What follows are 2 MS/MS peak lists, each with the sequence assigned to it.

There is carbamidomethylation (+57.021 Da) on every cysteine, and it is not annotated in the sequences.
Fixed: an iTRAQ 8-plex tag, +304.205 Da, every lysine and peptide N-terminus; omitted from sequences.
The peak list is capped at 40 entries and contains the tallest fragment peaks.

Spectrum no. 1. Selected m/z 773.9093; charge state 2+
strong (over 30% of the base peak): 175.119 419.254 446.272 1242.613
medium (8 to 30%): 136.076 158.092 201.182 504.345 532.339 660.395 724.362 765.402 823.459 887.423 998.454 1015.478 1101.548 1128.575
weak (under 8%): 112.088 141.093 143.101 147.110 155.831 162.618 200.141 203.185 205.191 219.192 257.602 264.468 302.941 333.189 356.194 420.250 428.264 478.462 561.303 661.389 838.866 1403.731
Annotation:
m/z 175.119: y1+
m/z 333.189: y3+
m/z 446.272: y4+
m/z 561.303: y5+
m/z 724.362: y6+
m/z 887.423: y7+
m/z 1015.478: y8+
m/z 1128.575: y9+
m/z 419.254: b1+
m/z 532.339: b2+
m/z 660.395: b3+
m/z 823.459: b4+
m/z 1101.548: b6+
m/z 158.092: y1-NH3+
m/z 428.264: y4-H2O+
m/z 998.454: y8-NH3+
m/z 504.345: a2+
m/z 765.402: prec-NH3++
m/z 112.088: immonium R-NH3
m/z 136.076: immonium Y
Ranked matches:
#1 NLQYYDLSAR, 99%
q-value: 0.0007

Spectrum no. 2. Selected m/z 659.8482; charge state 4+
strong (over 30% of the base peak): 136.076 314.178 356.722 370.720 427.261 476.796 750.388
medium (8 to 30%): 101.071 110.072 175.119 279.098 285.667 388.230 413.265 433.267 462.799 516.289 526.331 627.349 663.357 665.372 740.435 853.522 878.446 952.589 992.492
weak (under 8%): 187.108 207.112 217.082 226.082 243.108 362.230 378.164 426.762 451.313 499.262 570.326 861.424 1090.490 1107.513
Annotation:
m/z 175.119: y1+
m/z 388.230: y3+
m/z 516.289: y4+
m/z 663.357: y5+
m/z 750.388: y6+
m/z 878.446: y7+
m/z 992.492: y8+
m/z 1107.513: y9+
m/z 362.230: b1+
m/z 433.267: b2+
m/z 570.326: b3+
m/z 285.667: b3++
m/z 627.349: b4+
m/z 314.178: b4++
m/z 740.435: b5+
m/z 370.720: b5++
m/z 853.522: b6+
m/z 427.261: b6++
m/z 952.589: b7+
m/z 476.796: b7++
m/z 526.331: b8++
m/z 665.372: b10++
m/z 499.262: y4-NH3+
m/z 861.424: y7-NH3+
m/z 1090.490: y9-NH3+
m/z 217.082: TD internal
m/z 243.108: NQ internal
m/z 279.098: YD internal
m/z 378.164: VYD internal
m/z 101.071: immonium Q
m/z 110.072: immonium H
m/z 136.076: immonium Y
Ranked matches:
#1 GAHGIIVVYDVTDNQSFQNVR, 99%
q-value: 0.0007

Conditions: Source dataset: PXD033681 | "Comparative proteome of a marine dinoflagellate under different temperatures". In terms of species, the sample is from Prorocentrum donghaiense. Sample conditions: material: cells; medium: K medium in filtered seawater (30 psu); itraq mix: 19, 22, 25 and 28 °C, two biological replicates each. The enzyme used for digestion was trypsin. Acquired on Q Exactive with HCD.